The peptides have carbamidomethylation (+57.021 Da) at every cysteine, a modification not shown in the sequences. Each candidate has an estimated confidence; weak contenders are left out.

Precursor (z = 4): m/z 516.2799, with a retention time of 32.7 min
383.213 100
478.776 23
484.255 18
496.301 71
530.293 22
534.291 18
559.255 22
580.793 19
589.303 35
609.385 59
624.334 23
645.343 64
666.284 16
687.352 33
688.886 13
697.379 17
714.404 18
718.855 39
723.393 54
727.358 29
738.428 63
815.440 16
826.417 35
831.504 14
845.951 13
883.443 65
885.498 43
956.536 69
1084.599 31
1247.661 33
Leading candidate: KPENFAKYQAFELIHAR
Confidence: firm
Alternative assignments: none found
Molecular formula: C96H144N26O25
Precursor error: +5.3 ppm
Explained intensity: 76%
Bond coverage: 10 of 16
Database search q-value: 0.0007
Residues whose order the peaks leave open: P2-A6, H15-R17
Matched peaks:
mz,ion
383.213,y3
478.776,y8++
484.255,y16++++
496.301,y4
534.291,y9-NH3++
559.255,int(PENFA)
580.793,b10-NH3++
589.303,b10++
609.385,y5
624.334,y10++
645.343,y16+++
687.352,b6
718.855,b12-NH3++
727.358,b12++
738.428,y6
815.440,b7
845.951,y14-NH3++
885.498,y7
956.536,y8
1084.599,y9
1247.661,y10

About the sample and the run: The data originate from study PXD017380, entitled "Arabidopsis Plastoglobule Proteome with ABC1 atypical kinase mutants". Material from Arabidopsis thaliana was analysed. Conditions of this sample: strain: Col-0; time: 2.5 weeks growth; medium: soil, 16 hour photoperiod. Protease for the digest: trypsin. MS instrument: Q Exactive.